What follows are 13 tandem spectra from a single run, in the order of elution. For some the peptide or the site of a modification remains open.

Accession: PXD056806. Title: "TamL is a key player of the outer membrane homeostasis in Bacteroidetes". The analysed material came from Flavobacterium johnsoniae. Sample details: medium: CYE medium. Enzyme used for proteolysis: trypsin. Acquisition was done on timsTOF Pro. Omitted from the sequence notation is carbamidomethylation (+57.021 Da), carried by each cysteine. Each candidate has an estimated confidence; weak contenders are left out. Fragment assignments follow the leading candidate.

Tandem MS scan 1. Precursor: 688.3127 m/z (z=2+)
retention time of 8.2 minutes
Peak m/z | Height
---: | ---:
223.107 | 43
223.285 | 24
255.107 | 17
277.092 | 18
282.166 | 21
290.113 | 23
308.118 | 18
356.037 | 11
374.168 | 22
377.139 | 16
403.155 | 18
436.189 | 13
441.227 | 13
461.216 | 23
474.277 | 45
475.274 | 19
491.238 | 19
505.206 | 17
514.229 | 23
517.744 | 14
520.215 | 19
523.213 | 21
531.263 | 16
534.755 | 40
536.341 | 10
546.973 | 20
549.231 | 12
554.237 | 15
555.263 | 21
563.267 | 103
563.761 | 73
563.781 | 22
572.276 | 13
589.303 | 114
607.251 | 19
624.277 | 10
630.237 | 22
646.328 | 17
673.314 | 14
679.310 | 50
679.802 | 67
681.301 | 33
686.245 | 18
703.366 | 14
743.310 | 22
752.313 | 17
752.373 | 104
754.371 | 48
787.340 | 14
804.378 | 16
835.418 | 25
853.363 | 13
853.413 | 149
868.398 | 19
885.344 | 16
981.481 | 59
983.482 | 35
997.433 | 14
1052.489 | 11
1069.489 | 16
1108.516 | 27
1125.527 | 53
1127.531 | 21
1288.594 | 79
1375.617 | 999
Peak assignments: y4 (474.277), y5 +D (589.303), y6 +Y (752.373), y7 +T (853.413), y8 +Q (981.481), y8^2 (491.238), y9^2 +S (534.755), y10 +G (1125.527), y10^2 (563.267), y11 +Y (1288.594), b5 (523.213), y5-17 (572.276), b3-18 (290.113), b5-18 (505.206), a2 (223.107), parent-18^2 (679.310), parent-17^2 (679.802), parent (1375.617), internal-GSQT (374.168)
Sequence: SYGSQTYDNGRK
Estimated probability: 99%

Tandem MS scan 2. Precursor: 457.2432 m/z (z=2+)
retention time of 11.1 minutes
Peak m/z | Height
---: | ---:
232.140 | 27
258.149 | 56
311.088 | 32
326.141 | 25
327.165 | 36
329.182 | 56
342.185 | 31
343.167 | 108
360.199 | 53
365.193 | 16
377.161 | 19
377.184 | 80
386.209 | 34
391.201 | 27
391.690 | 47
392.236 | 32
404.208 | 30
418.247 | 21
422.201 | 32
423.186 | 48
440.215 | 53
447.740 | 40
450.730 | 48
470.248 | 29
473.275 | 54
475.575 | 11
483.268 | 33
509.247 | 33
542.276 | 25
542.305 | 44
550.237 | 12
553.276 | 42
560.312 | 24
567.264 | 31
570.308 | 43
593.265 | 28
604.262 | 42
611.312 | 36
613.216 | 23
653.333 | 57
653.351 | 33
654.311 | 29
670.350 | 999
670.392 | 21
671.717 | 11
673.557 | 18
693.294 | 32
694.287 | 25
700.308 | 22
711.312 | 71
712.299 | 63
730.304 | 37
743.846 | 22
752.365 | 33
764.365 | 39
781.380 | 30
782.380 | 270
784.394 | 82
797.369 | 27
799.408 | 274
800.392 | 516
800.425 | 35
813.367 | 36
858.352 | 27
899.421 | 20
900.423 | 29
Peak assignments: -
Sequence: no peptide assigned

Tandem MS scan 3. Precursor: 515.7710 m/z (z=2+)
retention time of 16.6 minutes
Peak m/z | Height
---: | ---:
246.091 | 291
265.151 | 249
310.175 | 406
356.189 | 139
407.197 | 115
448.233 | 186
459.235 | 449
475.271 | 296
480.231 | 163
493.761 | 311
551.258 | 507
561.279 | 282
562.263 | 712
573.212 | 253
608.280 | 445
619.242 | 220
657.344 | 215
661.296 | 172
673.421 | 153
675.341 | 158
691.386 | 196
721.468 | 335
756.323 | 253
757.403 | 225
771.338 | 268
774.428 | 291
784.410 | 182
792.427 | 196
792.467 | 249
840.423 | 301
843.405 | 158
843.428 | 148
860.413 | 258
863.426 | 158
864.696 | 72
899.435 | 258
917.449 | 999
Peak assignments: -
Sequence: no confident match

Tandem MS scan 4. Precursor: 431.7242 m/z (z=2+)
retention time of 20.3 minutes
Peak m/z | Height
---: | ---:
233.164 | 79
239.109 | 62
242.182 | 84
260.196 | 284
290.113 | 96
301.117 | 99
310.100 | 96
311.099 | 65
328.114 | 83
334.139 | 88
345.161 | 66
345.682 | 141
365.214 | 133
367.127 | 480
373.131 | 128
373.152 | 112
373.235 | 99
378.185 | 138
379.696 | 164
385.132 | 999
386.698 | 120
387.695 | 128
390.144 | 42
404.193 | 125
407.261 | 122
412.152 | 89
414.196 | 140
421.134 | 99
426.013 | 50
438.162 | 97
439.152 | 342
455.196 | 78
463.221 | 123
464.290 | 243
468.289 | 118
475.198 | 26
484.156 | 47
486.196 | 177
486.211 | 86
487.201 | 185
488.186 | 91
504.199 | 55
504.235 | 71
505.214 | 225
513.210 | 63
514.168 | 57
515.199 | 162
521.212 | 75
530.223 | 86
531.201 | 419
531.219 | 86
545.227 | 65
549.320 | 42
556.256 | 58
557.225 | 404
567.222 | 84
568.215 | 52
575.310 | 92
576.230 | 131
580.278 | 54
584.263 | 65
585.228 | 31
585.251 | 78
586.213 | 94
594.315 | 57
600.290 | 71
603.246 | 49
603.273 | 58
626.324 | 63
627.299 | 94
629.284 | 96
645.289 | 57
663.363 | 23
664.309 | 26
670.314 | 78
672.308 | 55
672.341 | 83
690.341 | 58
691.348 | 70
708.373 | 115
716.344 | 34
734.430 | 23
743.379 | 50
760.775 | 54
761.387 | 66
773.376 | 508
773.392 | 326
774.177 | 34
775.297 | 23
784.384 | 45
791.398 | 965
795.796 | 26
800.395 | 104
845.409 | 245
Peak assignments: -
Sequence: unknown

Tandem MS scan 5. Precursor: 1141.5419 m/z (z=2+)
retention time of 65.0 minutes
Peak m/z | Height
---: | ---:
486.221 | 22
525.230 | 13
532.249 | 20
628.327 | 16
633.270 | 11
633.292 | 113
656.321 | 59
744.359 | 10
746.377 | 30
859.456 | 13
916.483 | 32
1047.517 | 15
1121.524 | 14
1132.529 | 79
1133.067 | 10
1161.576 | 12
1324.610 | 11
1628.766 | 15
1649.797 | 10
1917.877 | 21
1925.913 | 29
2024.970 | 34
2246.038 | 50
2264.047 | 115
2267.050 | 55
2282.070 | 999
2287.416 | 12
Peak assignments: y4 (532.249), y5 +T (633.292), y6 +I (746.377), y7 +L (859.456), y8 +G (916.483), y9 +M (1047.517), y10 +N (1161.576), y11 +Y (1324.610), y17 (1925.913), y18 +V (2024.970), b4 (486.221), b6 +GI (656.321), b10 (1121.524), b15 (1649.797), b5-18 (525.230), a6 (628.327), parent-18^2 (1132.529), parent (2282.070)
Sequence: EQVEGISTNYNMGLITNNER
Estimated probability: 99%

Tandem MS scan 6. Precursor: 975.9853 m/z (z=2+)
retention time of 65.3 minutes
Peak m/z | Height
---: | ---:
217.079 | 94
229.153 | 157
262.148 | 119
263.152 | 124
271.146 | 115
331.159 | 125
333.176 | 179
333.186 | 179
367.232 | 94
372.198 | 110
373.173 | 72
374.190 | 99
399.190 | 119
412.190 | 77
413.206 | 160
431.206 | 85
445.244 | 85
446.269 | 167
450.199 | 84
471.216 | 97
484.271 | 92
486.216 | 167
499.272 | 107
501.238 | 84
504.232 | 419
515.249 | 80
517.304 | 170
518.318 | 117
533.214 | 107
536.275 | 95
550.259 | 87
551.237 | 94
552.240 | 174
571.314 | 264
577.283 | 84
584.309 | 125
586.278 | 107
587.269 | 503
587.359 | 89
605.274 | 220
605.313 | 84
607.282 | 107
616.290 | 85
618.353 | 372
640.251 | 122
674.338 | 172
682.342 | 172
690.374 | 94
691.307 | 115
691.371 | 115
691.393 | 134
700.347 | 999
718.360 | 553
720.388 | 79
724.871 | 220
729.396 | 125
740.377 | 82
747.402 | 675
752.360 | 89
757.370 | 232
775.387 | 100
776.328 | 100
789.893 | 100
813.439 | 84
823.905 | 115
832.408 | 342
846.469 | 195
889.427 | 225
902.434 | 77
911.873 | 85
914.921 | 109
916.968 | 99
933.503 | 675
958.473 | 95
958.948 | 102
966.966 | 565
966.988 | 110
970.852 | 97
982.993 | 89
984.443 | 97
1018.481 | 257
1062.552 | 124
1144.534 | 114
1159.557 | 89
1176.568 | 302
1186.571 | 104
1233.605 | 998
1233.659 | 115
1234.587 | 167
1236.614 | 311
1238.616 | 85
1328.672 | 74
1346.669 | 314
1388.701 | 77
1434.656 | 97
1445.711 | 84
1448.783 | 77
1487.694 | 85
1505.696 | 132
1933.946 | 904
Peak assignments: y2 +SR (262.148), y3 +A (333.186), y4 +L (446.269), y5 +A (517.304), y6 +T (618.353), y7 +E (747.402), y8 +V (846.469), y9 +S (933.503), y10 +E (1062.552), y11 +N (1176.568), y12 +G (1233.605), y13 +L (1346.669), y16^2 +SET (832.408), b5 (504.232), b6 +T (605.274), b7 +L (718.360), b8 +G (775.387), b9 +N (889.427), b10 +E (1018.481), b14 (1434.656), b15 +A (1505.696), y7-18 (729.396), y11-17 (1159.557), y13-18 (1328.672), y16-17^2 (823.905), b5-18 (486.216), b6-18 (587.269), b7-18 (700.347), b8-18 (757.370), b12-18 (1186.571), b15-18 (1487.694), a6 (577.283), parent-18^2 (966.988), internal-SE (217.079)
Sequence: SSLSETLGNESVETALASR
Estimated probability: 99%

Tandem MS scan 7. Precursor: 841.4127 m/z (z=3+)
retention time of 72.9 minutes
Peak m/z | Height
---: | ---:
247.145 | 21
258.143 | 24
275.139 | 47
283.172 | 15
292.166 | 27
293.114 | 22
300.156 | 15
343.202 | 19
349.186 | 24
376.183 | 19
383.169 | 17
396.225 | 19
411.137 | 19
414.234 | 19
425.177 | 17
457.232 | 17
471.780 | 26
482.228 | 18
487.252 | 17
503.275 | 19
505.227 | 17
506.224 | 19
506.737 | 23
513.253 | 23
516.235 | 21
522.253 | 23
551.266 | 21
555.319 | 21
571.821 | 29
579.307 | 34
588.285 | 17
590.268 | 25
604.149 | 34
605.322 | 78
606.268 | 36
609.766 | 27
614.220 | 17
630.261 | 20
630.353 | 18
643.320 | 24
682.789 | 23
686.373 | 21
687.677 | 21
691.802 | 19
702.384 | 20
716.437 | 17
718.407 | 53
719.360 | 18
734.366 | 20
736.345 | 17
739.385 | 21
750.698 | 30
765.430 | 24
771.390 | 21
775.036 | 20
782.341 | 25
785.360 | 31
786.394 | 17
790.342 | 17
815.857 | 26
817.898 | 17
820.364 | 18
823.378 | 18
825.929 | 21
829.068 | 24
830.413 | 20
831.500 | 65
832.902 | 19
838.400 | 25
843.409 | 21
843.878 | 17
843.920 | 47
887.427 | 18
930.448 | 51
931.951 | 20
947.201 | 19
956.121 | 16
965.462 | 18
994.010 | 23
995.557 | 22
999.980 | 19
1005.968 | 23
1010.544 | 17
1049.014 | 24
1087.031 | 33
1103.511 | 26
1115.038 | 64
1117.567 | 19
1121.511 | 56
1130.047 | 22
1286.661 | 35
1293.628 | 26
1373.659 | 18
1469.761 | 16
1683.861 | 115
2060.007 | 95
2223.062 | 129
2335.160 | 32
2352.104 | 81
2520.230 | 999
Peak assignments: y5 (605.322), y6 +L (718.407), y7 +I (831.500), y15^2 (930.448), y17 +SI (2060.007), y18 +Y (2223.062), y19 +E (2352.104), b3 +GLE (300.156), b8 (887.427), b10^2 +YE (590.268), y4-17 (487.252), y18-17^2 (1103.511)
Sequence: GLEYSISHYEDSFYILTNKDK
Estimated probability: 90%
Likely also present: YKGLEFFGTIELASGGDKAGTDDK, charge 3, m/z 840.41; its peaks: b2 (292.166), b3 (349.186), y7 (734.366), y12 (1121.511), b13 (1469.761)

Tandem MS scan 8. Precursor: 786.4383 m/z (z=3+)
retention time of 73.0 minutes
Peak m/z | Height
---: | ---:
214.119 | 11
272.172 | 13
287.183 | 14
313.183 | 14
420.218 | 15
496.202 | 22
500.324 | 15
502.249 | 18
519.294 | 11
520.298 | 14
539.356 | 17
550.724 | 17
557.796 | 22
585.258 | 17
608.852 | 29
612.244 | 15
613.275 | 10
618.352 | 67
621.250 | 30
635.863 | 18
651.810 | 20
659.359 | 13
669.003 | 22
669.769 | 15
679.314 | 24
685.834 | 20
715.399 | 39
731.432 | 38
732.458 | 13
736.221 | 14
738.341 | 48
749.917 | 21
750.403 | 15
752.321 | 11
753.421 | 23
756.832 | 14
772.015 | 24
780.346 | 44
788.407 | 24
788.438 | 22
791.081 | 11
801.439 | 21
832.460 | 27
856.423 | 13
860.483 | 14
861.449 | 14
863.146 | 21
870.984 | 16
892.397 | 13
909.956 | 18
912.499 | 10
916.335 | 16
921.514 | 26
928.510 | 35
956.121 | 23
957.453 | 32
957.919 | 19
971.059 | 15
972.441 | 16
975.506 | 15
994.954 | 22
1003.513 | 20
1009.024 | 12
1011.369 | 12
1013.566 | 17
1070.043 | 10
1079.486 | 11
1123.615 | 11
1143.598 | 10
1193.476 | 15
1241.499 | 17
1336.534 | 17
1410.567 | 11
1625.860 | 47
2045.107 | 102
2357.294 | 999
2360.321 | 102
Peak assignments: y4 (420.218), y5 +V (519.294), y6 +V (618.352), y7 +I (731.432), y8 +E (860.483), y9 +D (975.506), y11^2 +KL (608.852), y12^2 +T (659.359), y14^2 +EE (788.407), y18 (2045.107), y19^3 +V (715.399), b2 +VN (214.119), b3 +V (313.183), b5 +IL (539.356), b10-18 (1123.615), parent (2357.294)
Sequence: VNVILKDEETKLDEIVVSASR
Estimated probability: 90%

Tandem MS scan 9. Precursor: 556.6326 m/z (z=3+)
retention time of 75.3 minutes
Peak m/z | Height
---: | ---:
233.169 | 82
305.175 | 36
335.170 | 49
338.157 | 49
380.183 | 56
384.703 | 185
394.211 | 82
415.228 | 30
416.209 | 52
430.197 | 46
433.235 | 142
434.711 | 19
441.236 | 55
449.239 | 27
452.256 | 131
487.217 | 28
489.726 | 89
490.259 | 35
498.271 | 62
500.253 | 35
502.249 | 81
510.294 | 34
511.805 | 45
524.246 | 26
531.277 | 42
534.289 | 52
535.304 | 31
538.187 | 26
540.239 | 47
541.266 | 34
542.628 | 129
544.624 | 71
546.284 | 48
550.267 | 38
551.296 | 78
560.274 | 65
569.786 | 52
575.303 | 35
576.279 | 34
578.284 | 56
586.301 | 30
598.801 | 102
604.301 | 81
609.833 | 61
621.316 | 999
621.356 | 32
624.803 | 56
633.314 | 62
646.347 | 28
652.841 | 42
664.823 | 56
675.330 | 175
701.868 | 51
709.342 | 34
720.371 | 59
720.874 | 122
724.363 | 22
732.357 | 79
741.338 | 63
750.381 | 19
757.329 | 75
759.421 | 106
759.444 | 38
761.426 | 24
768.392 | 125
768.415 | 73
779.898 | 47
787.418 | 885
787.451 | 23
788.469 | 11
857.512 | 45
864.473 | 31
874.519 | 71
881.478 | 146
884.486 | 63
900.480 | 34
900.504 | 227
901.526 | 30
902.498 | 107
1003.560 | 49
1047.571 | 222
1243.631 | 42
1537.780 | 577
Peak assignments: -
Sequence: no peptide assigned

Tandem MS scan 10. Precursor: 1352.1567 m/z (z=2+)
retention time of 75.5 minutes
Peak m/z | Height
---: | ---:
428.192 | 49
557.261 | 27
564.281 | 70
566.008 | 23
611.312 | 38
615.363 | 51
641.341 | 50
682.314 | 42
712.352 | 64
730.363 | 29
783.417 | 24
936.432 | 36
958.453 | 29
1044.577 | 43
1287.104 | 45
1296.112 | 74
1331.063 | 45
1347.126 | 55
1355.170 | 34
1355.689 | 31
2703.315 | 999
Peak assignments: y5 (615.363), y9 (1044.577), b7 (730.363), b9 +EV (958.453), b7-18 (712.352)
Sequence: VMQTAQAEVSNQQIMMNALAQQLR
Estimated probability: 60%

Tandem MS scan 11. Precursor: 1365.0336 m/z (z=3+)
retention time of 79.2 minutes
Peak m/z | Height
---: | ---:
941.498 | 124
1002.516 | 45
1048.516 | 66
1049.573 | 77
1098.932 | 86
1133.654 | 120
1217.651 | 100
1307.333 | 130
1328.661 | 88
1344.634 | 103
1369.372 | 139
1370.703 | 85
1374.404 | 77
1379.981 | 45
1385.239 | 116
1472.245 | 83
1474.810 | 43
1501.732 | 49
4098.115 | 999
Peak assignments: -
Sequence: no peptide assigned

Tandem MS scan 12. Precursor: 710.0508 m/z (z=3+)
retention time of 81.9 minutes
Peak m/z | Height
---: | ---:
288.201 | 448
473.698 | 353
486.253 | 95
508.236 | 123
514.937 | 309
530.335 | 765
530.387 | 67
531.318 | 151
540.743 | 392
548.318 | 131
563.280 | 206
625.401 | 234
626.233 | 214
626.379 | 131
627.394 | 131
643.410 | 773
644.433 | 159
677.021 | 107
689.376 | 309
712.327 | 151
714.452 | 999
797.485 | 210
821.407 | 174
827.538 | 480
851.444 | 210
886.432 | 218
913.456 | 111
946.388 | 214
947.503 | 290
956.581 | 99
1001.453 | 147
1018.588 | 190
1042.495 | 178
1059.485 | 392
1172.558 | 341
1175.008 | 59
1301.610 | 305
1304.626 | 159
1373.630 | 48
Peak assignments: y2 +LR (288.201), y4 +IE (530.335), y5 +I (643.410), y6 +A (714.452), y7 +L (827.538), y8 +E (956.581), b4 (486.253), b8 (946.388), b8^2 (473.698), b9 +L (1059.485), b10 +L (1172.558), b11 +E (1301.610), y5-18 (625.401), y5-17 (626.379)
Sequence: KLDESDEELLELAIIELR
Estimated probability: 99%

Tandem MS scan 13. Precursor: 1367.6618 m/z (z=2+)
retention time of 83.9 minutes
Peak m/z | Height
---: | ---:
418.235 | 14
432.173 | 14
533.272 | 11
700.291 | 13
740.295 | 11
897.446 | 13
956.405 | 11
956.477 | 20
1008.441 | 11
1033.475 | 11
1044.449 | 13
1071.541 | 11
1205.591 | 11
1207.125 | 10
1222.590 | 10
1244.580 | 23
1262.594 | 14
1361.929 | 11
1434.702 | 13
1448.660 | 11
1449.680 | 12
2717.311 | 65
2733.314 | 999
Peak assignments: -
Sequence: unidentified